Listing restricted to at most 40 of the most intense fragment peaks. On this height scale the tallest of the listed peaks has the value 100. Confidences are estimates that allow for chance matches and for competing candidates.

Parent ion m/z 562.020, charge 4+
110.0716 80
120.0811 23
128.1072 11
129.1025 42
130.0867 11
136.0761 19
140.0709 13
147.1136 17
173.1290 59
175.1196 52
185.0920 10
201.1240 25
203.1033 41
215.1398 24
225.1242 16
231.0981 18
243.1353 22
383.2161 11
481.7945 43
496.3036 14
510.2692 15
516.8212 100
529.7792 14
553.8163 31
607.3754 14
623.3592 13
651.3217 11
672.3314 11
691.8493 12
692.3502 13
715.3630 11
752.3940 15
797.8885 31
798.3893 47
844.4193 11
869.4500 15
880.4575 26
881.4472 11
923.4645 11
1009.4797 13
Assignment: unknown
Measured neutral mass: 2244.051 Da

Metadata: The sample was prepared from Homo sapiens. Conditions of this sample: material: integrin adhesion complexes from keratinocytes; time: 72 h culture; extract: DTBP-crosslinked integrin adhesion complex isolation, in-gel trypsin digestion. The protease here was trypsin. Run on Q Exactive HF.